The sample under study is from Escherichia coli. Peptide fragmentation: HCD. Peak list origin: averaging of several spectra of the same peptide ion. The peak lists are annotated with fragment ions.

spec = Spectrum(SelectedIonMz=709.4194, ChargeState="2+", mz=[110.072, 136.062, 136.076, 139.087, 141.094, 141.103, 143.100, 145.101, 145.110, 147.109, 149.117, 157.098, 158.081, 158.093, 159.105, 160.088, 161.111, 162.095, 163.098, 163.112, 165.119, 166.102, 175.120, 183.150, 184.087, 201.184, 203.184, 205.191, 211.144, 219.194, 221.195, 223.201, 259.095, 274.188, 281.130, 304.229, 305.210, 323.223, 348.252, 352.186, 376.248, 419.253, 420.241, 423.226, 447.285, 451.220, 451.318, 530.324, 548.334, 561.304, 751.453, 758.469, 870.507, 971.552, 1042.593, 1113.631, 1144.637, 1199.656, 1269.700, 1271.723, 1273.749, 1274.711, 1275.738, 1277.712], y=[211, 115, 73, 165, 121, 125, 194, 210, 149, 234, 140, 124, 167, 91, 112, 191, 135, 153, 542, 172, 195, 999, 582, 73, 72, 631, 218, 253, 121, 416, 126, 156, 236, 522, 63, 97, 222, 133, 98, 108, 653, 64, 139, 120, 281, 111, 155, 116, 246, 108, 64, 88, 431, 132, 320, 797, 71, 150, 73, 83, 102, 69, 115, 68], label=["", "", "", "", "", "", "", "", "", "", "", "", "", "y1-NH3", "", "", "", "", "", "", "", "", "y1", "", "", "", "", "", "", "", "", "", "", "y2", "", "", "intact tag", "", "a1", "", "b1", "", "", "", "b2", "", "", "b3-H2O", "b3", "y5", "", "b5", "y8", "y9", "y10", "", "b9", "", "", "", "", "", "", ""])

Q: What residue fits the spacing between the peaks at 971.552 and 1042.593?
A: The gap is 71.041, which matches alanine (A), residue mass 71.037.

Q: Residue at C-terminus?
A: Arginine [R].

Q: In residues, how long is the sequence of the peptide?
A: 11 amino acid residues.

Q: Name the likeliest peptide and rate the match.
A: [iTRAQ8plex]-AATPLVSAEVR 0.99

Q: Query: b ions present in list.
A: b1, b2, b3, b5 and b9.